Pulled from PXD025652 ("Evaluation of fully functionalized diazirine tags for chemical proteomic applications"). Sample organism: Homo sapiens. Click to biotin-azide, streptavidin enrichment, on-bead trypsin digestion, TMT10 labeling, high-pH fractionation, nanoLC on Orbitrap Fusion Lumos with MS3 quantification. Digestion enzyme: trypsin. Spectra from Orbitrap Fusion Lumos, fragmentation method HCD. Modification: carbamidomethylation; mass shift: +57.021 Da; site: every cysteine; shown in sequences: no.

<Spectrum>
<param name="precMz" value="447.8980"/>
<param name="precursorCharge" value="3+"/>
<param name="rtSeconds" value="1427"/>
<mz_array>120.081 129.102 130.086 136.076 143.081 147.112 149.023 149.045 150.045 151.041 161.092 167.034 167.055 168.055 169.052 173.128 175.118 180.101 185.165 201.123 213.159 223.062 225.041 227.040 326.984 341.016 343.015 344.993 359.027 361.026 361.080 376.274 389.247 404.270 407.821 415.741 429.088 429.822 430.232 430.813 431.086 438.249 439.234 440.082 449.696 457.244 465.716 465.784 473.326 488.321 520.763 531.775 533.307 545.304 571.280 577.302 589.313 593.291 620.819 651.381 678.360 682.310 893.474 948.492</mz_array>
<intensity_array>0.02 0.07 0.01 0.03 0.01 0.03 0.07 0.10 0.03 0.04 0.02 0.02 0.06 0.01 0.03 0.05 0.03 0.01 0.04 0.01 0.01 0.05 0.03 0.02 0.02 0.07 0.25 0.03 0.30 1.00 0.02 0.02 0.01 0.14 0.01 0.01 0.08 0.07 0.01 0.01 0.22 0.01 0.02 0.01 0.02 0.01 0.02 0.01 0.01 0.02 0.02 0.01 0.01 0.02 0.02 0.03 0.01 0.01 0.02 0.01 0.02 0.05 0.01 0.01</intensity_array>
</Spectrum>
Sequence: TSLM[+15.9949]NQYVNKK, probability 0.90
Modifications: oxidation on M4
Calculated mass: 1340.6758 Da
Backbone bonds with an ion: 8 of 10
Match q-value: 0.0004
Protein: Ras-related protein Rab-7a (RAB7A, P51149)
Location: 22-32
Protein's organism: Homo sapiens
Ion assignments: 129.102 y1-H2O, 130.086 y1-NH3, 136.076 immonium Y, 147.112 y1, 161.092 a2, 389.247 y3, 488.321 y4, 520.763 y8++, 545.304 y9-CH4SO++, 577.302 y9++, 620.819 y10++, 651.381 y5, 893.474 y7